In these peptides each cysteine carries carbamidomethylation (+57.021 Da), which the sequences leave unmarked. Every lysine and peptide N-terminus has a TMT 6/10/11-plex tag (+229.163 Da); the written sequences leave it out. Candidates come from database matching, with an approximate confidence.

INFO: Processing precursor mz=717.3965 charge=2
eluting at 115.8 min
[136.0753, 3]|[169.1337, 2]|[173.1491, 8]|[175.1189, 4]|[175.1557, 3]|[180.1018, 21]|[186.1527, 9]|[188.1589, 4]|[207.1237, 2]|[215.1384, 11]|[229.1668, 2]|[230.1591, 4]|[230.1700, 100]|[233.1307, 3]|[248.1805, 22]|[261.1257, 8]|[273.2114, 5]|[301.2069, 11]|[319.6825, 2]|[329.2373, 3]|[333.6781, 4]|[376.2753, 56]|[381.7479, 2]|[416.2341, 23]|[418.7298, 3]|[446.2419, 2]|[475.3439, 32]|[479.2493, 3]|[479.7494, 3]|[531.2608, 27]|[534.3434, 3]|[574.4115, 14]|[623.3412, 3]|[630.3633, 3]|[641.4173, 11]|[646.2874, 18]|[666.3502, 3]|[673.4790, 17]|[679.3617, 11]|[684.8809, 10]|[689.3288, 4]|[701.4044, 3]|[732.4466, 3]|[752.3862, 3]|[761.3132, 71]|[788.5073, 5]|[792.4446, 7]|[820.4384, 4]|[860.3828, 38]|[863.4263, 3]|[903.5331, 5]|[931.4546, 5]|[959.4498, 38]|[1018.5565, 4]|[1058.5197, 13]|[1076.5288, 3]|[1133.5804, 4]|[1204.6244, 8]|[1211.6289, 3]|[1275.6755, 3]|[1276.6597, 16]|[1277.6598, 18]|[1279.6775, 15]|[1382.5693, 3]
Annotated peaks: {"230.1700": "tag ion", "273.2114": "a1", "301.2069": "b1", "376.2753": "y1", "416.2341": "b2", "475.3439": "y2", "531.2608": "b3", "574.4115": "y3", "646.2874": "b4", "673.4790": "y4", "761.3132": "b5", "788.5073": "y5", "860.3828": "b6", "903.5331": "y6", "931.4546": "a7", "959.4498": "b7", "1018.5565": "y7", "1058.5197": "b8", "1133.5804": "y8"}
Sequence: ADDDDVVVK
Estimated probability: 0.99
Next best: none found
PTMs: only the fixed ones; Molecular formula: C56[13C]8H106N12[15N]2O22; Calculated mass: 1432.7815 Da; Explained intensity: 64%; Bonds covered: 8 of 8; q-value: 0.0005; Taxon: Homo sapiens; Neutral mass: 1432.778 Da

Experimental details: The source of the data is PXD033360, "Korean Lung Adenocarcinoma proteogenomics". The sample analysed here came from Homo sapiens. Recorded for this sample: material: lung tissue; clinical group: never-smoker lung adenocarcinoma without EGFR or ALK alteration; extract: tryptic peptides, high-pH reversed-phase fraction, global proteome; fraction: 7. Proteins were digested with trypsin. The mass spectrometer used was Q Exactive, with HCD as the fragmentation method.